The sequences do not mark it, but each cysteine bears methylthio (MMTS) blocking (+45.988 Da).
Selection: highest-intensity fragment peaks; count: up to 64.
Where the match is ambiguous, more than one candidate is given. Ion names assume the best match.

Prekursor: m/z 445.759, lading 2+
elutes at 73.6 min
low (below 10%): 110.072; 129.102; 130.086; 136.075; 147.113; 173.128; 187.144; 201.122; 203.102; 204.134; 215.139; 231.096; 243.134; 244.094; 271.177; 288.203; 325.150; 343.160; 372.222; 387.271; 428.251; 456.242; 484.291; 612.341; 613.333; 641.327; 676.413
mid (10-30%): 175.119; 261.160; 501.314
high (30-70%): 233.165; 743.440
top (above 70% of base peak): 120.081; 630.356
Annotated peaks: 120.081 immonium F | 175.119 y1 | 233.165 a2 | 244.094 internal-QD | 261.160 b2 | 271.177 y2-NH3 | 288.203 y2 | 343.160 internal-QDV | 372.222 y6++ | 387.271 y3 | 456.242 internal-LQDV | 484.291 y4-H2O | 612.341 y5-H2O | 613.333 y5-NH3 | 630.356 y5 | 743.440 y6
Candidate: FLQDVIR
Reliability: 95%
Chemical formula: C41H67N11O11; Intensity explained: 86%; Bonds covered: 5 of 6; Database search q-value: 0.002

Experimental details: The sample is from Rattus norvegicus. The sample: strain: BXH6 recombinant inbred; material: liver; genotype: wild type. Proteins were digested with trypsin. Recorded with HCD fragmentation (instrument: Orbitrap Exploris 480).